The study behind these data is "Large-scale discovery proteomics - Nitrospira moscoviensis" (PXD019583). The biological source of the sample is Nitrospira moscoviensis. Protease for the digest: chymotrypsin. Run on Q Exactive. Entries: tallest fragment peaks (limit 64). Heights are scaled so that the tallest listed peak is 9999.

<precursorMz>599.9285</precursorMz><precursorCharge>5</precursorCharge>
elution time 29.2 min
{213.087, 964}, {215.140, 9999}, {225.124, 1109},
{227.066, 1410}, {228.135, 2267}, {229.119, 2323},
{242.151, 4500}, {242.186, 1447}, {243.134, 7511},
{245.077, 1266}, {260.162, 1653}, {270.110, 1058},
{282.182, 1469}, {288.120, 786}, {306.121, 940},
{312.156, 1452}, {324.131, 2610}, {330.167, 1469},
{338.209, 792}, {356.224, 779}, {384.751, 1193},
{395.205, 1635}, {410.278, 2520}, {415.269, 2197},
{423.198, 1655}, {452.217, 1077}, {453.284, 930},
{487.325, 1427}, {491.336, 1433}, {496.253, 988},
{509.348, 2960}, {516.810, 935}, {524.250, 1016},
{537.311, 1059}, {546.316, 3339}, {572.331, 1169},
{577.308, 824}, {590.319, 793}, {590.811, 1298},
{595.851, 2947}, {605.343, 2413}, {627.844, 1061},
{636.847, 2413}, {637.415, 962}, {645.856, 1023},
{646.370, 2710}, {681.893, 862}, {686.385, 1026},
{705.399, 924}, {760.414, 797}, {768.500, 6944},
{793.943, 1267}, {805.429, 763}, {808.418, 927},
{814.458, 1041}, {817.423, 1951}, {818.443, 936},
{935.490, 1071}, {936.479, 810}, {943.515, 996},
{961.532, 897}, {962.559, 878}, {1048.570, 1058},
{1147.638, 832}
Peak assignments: 215.140 = a2, 225.124 = b2-H2O, 227.066 = internal-ED-H2O, 228.135 = internal-VQ, 229.119 = internal-VE, 242.151 = y2-H2O, 242.186 = internal-LK, 243.134 = b2, 245.077 = internal-ED, 260.162 = y2, 270.110 = internal-DAT-H2O, 282.182 = internal-PAL, 288.120 = internal-DAT, 306.121 = internal-EGH-H2O, 312.156 = internal-VET-H2O, 324.131 = internal-EGH, 330.167 = internal-VET, 338.209 = b3-H2O, 384.751 = y7^2, 410.278 = internal-PALK, 423.198 = internal-VEGH, 453.284 = y8^2, 487.325 = y4, 509.348 = internal-PALKV, 537.311 = y10-H2O^2, 546.316 = y10^2, 595.851 = y11^2, 636.847 = b11-H2O^2, 645.856 = b11^2, 646.370 = y12^2, 681.893 = y13^2, 686.385 = b12-H2O^2, 768.500 = y7, 808.418 = b14-H2O^2, 817.423 = b14^2, 961.532 = b8
Top hit: EILKKEGYVETVEDATVEGHPALKVQL
Assignment confidence: good
Mods: none
Molecular formula: C134H219N33O44
Error: +4.9 ppm
Bonds covered: 11 of 26
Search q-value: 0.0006
Measured neutral mass: 2994.606 Da
Stretches of unproven order: E1-I2, L3-Y8, V9-T11, V12-D14, E18-G19, P21-L23, K24-V25, Q26-L27